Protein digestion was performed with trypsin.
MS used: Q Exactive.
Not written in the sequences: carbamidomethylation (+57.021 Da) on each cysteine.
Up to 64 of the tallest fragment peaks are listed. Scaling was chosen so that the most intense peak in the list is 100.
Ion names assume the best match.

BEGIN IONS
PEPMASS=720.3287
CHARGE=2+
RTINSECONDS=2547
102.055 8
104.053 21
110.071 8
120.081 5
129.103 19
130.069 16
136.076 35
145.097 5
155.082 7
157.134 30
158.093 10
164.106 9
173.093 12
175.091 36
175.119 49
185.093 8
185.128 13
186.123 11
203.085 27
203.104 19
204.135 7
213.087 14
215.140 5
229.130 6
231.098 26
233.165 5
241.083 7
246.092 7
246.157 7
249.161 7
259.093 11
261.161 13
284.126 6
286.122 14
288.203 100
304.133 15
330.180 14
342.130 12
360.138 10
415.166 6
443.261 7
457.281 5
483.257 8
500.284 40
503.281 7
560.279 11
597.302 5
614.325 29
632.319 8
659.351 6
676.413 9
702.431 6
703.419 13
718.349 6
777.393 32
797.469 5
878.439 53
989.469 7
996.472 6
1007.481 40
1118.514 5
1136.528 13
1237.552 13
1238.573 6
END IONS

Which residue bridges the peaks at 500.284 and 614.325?
Peak-to-peak difference 114.041; matches asparagine (N), residue mass 114.043.

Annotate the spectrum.
175.119 [y1 +R], 288.203 [y2 +L], 500.284 [y4 +PD], 614.325 [y5 +N], 777.393 [y6 +Y], 878.439 [y7 +T], 1007.481 [y8 +E], 1136.528 [y9 +E], 203.085 [b2 +MA], 304.133 [b3 +T], 158.093 [y1-17], 483.257 [y4-17], 597.302 [y5-17], 989.469 [y8-18], 1118.514 [y9-18], 286.122 [b3-18], 415.166 [b4-18], 175.091 [a2], 145.097 [int(AT-28)], 155.082 [int(AT-18)], 173.093 [int(AT)], 185.093 [int(PD-28)], 203.104 [int(TE-28)], 213.087 [int(PD)], 231.098 [int(TE)], 241.083 [int(EE-18)], 259.093 [int(EE)], 342.130 [int(TEE-18)], 360.138 [int(TEE)], 102.055 [imm(E)], 104.053 [imm(M)], 136.076 [imm(Y)]

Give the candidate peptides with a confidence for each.
MATEETYNPDLR
Estimated confidence: 0.99

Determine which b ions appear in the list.
b2 and b3.

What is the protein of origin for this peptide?
AP complex subunit beta (BN1205_090420, B9QK09), residues 511 to 522.

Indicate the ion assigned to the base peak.
The signal at m/z 288.203 is annotated y2: the last 2 residues (LR), charge 1+.